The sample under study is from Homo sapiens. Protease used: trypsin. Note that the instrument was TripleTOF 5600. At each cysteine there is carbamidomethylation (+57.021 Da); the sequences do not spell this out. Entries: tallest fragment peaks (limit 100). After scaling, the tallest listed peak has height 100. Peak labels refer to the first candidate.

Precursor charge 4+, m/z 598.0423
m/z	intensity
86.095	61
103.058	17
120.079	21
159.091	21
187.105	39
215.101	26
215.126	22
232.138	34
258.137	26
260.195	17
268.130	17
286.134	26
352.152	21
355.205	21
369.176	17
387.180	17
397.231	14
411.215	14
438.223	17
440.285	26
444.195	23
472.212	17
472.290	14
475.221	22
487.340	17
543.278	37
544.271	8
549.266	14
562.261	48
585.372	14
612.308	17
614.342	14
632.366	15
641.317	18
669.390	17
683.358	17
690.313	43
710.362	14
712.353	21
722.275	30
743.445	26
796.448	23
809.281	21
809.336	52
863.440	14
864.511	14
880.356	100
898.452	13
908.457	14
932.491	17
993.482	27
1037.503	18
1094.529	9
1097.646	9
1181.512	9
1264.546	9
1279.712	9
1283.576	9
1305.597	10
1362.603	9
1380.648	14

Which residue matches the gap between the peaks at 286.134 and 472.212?
Delta = 186.078; match: tryptophan (W) (residue mass 186.079).

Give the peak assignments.
232.138 y2 +GR; 475.221 y4 +QD; 562.261 y5 +S; 722.275 y6 +C; 809.336 y7 +S; 880.356 y8 +A; 1181.512 y11 +STI; 690.313 y13++ +PT; 215.101 b2 +DV; 286.134 b3 +A; 472.212 b4 +W; 1264.546 y12-H2O; 1362.603 y13-NH3; 268.130 b3-H2O; 187.105 a2; 86.095 Imm-L/I; 159.091 Imm-W

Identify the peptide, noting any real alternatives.
DVAWAPSIGLPTSTIASCSQDGR (99%)

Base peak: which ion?
For m/z 880.356, the assignment is y8: the last 8 residues (ASCSQDGR), charge 1+.

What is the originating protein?
Protein SEC13 homolog (SEC13, P55735), residues 217 to 239.

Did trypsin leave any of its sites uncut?
No, none.

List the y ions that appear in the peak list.
y2, y4, y5, y6, y7, y8, y11 and y13.